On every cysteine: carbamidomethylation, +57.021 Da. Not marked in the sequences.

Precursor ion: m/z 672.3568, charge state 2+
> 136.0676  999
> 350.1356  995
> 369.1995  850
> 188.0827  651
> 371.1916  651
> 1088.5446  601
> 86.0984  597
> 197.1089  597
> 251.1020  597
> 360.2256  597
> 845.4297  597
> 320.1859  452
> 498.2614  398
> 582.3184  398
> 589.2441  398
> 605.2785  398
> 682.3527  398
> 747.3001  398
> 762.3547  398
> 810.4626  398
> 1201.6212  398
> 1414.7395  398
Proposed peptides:
1. AAIDYAIEHGRK, probable
Elemental formula: C59H94N18O18
Taxon: Bacillus subtilis
Precursor neutral mass: 1342.699 Da
Order not fixed by the main ion series: A6-K12
Annotated peaks:
86.0984  L/I immonium
350.1356  internal-DYA
371.1916  b4
810.4626  y7
1088.5446  y9
1201.6212  y10

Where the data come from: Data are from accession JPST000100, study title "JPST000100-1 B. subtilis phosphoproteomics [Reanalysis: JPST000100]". The sample was taken from Bacillus subtilis. Sample conditions: extract: phosphopeptide enrichment. Enzyme: trypsin. The instrument used was TripleTOF 5600.